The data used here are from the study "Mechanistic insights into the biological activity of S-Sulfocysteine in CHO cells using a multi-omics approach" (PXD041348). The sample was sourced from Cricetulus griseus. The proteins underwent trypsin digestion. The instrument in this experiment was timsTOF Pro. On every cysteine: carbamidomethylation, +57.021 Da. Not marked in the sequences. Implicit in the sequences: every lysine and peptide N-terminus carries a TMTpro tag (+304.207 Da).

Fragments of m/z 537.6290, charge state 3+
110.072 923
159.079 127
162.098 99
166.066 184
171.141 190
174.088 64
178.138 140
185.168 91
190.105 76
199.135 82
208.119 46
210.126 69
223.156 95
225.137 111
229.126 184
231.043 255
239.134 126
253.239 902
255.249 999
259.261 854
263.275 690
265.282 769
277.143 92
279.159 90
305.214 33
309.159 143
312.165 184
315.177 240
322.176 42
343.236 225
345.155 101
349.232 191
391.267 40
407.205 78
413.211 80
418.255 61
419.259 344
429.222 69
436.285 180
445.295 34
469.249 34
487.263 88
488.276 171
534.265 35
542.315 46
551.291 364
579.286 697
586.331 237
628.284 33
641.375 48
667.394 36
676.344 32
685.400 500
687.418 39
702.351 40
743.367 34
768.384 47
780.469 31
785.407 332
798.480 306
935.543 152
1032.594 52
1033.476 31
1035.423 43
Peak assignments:
487.263 y5
586.331 y6
685.400 y7
798.480 y8
935.543 y9
1032.594 y10
419.259 b1
579.286 b2
676.344 b3
407.205 b4 2+
312.165 y3-NH3
413.211 y4-NH3
469.249 y5-H2O
667.394 y7-H2O
780.469 y8-H2O
391.267 a1
551.291 a2
110.072 imm H
305.214 whole tag
Plausible peptides:
1. NCPHIVVGTPGR [near certain]
Modifications: only the fixed ones
Chemical formula: C63[13C]7H116N20[15N]2O19S
Theoretical neutral mass: 1609.8683 Da
Mass error: -2.0 ppm
Share of listed intensity explained: 33%
Precursor neutral mass: 1609.865 Da
Residues the ladder does not order: G8-R12